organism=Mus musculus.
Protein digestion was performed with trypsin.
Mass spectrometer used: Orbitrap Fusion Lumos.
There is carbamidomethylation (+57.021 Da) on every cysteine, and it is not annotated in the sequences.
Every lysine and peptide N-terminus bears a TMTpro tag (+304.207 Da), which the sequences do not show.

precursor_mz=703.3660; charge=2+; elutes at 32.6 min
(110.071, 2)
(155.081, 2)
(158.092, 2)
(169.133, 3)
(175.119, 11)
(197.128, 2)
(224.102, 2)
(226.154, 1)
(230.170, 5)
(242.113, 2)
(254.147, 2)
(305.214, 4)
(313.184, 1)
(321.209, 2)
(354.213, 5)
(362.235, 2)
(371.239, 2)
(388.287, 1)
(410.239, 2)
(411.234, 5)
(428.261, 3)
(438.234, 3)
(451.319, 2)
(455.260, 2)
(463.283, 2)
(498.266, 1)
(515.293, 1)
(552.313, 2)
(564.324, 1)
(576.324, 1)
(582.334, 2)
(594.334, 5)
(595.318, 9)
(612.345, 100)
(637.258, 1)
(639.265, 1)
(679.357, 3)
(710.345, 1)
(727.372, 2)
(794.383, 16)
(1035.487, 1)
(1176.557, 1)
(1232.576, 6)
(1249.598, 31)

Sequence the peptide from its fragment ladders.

Given a precursor m/z of 703.3660 and a charge of 2+, the neutral mass equals 1404.717 Da.

The y series goes from the C-terminus, and its starting value is water plus a proton (19.018):
y1 175.119: +156.101 = R
y3 371.239: +196.120 = a gap, perhaps P + V
y4 428.261: +57.022 = G
y5 515.293: +87.032 = S
y6 612.345: +97.052 = P
y7 727.372: +115.027 = D
Difference between MH+ and the last y ion: 678.35 = a gap, not read here

The b ladder begins at 1.007 (a proton) and is read from the N-terminus:
b1 362.235: +361.228 = G with the terminal +304.21
b2 463.283: +101.048 = T
b4 679.357: +216.074 = a gap, perhaps D + T, or E + S
b5 794.383: +115.026 = D
b 1035.487: +241.104 = a gap, not read here
Subtracting water and the last b ion from MH+: 352.23 = a gap, not read here

That gives GT<216.074>DPSG<196.120>R; these steps do not settle the rest.

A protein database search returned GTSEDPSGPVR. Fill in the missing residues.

- SE: calculated 216.075, observed 216.074
- PV: calculated 196.121, observed 196.120
Its calculated mass is 1404.717 Da, and the precursor gives 1404.717.

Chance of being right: 99%
Annotated peaks:
* 155.081 = int. GP
* 158.092 = y1-NH3
* 169.133 = int. PV-CO
* 175.119 = y1
* 197.128 = int. PV
* 224.102 = int. PSG-H2O
* 242.113 = int. PSG
* 254.147 = int. GPV
* 305.214 = tag ion
* 354.213 = y3-NH3
* 362.235 = b1
* 371.239 = y3
* 411.234 = y4-NH3
* 428.261 = y4
* 438.234 = int. PSGPV
* 463.283 = b2
* 498.266 = y5-NH3
* 515.293 = y5
* 594.334 = y6-H2O
* 595.318 = y6-NH3
* 612.345 = y6
* 679.357 = b4
* 710.345 = y7-NH3
* 727.372 = y7
* 794.383 = b5
* 1035.487 = b8